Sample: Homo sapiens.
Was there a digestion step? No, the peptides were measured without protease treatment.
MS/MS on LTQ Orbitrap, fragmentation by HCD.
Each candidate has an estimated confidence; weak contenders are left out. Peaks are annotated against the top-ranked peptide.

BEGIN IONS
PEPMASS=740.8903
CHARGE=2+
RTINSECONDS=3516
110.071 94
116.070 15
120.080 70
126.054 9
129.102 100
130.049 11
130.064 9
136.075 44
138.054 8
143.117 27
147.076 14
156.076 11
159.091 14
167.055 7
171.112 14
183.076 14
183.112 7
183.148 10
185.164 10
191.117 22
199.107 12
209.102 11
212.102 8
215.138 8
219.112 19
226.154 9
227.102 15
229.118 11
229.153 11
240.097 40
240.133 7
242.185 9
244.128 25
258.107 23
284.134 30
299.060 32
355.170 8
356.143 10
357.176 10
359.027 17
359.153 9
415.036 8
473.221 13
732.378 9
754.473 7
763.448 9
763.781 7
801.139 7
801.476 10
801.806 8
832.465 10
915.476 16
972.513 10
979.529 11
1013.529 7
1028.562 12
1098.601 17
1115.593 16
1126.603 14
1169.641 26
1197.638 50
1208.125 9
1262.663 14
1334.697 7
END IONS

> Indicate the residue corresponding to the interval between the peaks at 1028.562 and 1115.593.
That is a gap of 87.031, so it matches serine (S) (residue mass 87.032).

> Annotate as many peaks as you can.
147.076 is y1, 284.134 is y2, 355.170 is y3, 915.476 is y7, 1028.562 is y8, 1115.593 is y9, 1262.663 is y10, 219.112 is b2, 1126.603 is b9, 1197.638 is b10, 1334.697 is b11, 130.049 is y1-NH3, 191.117 is a2, 1098.601 is a9, 1169.641 is a10, 732.378 is precursor-NH3++, 209.102 is AH internal, 110.071 is imm H, 120.080 is imm F, 136.075 is imm Y

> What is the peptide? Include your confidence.
- FAFSLYRQLAHQ (99%)

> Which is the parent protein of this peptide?
Alpha-1-antitrypsin (SERPINA1, P01009), residues 57 to 68.

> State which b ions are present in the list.
b2, b9, b10 and b11.